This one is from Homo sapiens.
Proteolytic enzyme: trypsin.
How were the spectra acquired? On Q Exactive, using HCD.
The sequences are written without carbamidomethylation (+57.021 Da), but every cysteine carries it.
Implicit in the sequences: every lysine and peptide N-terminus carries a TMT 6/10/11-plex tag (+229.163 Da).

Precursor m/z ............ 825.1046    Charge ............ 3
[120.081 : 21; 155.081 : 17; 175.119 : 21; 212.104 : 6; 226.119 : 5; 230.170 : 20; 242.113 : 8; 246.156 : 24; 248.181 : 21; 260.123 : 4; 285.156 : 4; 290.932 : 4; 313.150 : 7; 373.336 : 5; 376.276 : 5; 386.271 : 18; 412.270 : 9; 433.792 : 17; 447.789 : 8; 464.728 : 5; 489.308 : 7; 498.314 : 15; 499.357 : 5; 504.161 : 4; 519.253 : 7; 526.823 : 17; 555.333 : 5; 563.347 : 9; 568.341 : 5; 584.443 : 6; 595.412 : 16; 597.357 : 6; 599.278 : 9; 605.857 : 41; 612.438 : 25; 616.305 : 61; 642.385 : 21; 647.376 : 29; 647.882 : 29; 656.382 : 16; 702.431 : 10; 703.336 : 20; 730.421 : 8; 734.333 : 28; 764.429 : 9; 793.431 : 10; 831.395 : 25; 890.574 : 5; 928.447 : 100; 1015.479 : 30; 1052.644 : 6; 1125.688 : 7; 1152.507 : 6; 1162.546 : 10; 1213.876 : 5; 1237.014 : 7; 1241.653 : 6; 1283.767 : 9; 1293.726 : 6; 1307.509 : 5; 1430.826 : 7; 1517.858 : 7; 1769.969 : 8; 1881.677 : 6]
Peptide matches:
  RLIPNATGTGTFSPGASPGSEAR (confident)
Theoretical neutral mass: 2472.2924 Da
Mass error: -0.2 ppm
Explained intensity: 73%
Backbone bonds with an ion: 17 of 22
Protein match: Serine/threonine-protein kinase N1 (PKN1, Q16512)
Residues: 521-543
Species: Homo sapiens
Explained peaks: {"120.081": "imm F", "155.081": "PG internal", "175.119": "y1", "212.104": "PN internal", "226.119": "PGA internal", "230.170": "whole tag", "242.113": "SPG internal", "246.156": "y2", "260.123": "TGT internal", "313.150": "SPGA internal", "386.271": "b1", "412.270": "b5(2+)", "447.789": "b6(2+)", "464.728": "y10(2+)", "489.308": "b7-H2O(2+)", "498.314": "b7(2+)", "499.357": "b2", "519.253": "y5", "526.823": "b8(2+)", "568.341": "b9-H2O(2+)", "584.443": "a3", "595.412": "b3-NH3", "599.278": "y6-NH3", "605.857": "b10(2+)", "612.438": "b3", "616.305": "y6", "647.376": "b11-H2O(2+)", "647.882": "b11-H2O(2+) 13C", "656.382": "b11(2+)", "703.336": "y7", "764.429": "b13-H2O(2+)", "831.395": "y9", "928.447": "y10", "1015.479": "y11", "1052.644": "b8", "1162.546": "y12"}